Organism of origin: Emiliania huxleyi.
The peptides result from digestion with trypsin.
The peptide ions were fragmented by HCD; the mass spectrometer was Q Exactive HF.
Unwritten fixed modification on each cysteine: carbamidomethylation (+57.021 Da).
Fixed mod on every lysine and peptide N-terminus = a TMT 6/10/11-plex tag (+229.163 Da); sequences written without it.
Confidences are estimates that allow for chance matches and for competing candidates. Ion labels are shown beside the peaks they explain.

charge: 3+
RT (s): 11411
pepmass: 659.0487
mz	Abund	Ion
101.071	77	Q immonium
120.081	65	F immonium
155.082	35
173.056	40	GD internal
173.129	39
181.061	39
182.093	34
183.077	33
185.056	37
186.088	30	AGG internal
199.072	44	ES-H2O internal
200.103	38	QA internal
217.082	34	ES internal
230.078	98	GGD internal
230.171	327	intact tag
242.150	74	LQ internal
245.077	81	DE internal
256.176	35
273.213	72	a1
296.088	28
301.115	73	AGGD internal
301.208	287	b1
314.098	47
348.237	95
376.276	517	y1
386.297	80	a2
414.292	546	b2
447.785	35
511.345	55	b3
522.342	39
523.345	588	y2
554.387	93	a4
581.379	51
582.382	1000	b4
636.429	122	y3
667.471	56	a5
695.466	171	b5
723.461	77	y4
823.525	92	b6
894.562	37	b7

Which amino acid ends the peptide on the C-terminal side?
Lysine, i.e. K.

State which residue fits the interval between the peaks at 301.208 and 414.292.
The distance between the peaks is 113.084, which fits the residue mass of leucine or isoleucine (L/I), 113.084.

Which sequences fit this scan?
ALPALQAGGDESLFK
P(correct): 99%

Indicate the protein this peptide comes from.
Oxygen-evolving enhancer protein 1 of photosystem II (PSBO_2, R1D369), residues 238 to 252.